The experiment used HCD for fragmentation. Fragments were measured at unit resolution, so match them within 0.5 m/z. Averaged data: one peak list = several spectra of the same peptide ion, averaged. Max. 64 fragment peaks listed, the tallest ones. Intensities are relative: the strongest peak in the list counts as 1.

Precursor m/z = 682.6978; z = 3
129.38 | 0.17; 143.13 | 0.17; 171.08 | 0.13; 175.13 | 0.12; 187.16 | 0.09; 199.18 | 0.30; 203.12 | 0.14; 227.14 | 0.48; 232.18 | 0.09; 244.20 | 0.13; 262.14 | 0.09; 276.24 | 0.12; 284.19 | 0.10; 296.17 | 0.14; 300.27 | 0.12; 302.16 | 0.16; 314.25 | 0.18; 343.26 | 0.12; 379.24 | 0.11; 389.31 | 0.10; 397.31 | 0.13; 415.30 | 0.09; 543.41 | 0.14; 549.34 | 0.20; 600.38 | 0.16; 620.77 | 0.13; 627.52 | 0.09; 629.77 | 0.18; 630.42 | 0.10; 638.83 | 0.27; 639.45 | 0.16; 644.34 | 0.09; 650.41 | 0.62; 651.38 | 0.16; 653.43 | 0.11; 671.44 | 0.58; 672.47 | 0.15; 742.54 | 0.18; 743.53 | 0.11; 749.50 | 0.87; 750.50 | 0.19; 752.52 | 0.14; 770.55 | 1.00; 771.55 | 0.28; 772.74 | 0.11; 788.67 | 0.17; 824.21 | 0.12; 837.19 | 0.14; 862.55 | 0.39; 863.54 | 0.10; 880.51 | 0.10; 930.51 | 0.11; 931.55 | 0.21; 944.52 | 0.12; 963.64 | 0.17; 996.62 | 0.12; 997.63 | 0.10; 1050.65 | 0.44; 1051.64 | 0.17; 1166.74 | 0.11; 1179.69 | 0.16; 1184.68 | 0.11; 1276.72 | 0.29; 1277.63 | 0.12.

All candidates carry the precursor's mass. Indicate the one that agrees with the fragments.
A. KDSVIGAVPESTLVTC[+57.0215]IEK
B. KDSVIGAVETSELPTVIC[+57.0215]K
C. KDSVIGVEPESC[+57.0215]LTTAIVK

Candidate A, KDSVIGAVPESTLVTC[+57.0215]IEK.

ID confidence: 99%
Fragment ions: b2-NH3 227.14, b2 244.20, y2 276.24, b3-NH3 314.25, y3 389.31, b5 543.41, y4 549.34, b6 600.38, y11++ 638.83, y5 650.41, y5 13C 651.38, b7-H2O 653.43, b7 671.44, b7 13C 672.47, a8 742.54, y6 749.50, y6 13C 750.50, y14++ or b8-H2O 752.52, b8 770.55, b8 13C 771.55, y7 862.55, y7 13C 863.54, y8 963.64, b10 996.62, y9 1050.65, y9 13C 1051.64, y10 1179.69, b12 1184.68, y11 1276.72, y11 13C 1277.63